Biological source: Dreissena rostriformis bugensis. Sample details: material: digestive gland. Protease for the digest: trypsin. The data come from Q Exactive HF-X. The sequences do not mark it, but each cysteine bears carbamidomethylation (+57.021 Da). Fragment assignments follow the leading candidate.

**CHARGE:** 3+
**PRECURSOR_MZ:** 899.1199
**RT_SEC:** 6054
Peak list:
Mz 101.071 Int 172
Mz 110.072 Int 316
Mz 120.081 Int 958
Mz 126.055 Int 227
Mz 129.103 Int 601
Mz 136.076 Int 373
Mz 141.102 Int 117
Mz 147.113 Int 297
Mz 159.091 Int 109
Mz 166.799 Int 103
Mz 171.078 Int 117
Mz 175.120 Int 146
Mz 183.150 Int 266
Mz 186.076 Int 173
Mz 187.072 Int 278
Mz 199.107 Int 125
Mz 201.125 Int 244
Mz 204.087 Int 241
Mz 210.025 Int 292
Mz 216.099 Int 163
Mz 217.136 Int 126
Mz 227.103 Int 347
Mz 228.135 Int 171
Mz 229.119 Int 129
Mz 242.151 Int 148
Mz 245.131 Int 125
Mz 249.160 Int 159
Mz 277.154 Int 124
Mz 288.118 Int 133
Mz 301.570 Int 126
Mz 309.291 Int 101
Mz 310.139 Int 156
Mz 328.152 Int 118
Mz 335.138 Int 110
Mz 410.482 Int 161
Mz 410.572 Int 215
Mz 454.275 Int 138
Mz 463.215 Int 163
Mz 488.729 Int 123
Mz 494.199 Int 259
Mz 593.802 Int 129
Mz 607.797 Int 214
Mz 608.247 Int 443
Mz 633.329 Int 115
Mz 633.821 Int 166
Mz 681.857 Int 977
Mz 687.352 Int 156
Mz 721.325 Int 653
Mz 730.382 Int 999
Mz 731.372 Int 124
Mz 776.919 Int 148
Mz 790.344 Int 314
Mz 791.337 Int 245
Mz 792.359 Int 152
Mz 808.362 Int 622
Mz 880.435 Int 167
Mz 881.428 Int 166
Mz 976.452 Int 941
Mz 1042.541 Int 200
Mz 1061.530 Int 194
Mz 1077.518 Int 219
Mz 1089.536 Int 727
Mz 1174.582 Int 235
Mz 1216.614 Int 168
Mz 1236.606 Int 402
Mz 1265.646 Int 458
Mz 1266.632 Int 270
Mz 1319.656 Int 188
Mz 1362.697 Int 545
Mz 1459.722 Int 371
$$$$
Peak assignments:
| m/z | ion |
|---|---|
| 147.113 | y1 +K |
| 454.275 | y4 +AHV |
| 1265.646 | y11 |
| 633.329 | y11 2+ |
| 1362.697 | y12 +P |
| 681.857 | y12 2+ |
| 730.382 | y13 2+ +P |
| 494.199 | b4 |
| 608.247 | b5 +N |
| 721.325 | b6 +I |
| 808.362 | b7 +S |
| 976.452 | b9 +PA |
| 488.729 | b9 2+ |
| 1089.536 | b10 +I |
| 1236.606 | b11 +F |
| 129.103 | y1-H2O |
| 790.344 | b7-H2O |
| 791.337 | b7-NH3 |
| 1266.632 | b23-NH3 2+ |
| 199.107 | int. PE-CO |
| 201.125 | int. IS |
| 227.103 | int. PE |
| 228.135 | int. NI |
| 242.151 | int. LQ |
| 245.131 | int. FP |
| 310.139 | int. PET-H2O |
| 328.152 | int. PET |
| 101.071 | Imm-Q |
| 110.072 | Imm-H |
| 120.081 | Imm-F |
Candidate: [+42.0106]-AENHNISPAIFPPPETLQNEAHVK 90%
Calculated mass: 2694.3402 Da; Bond coverage: 11 of 23; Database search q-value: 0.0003; Measured neutral mass: 2694.338 Da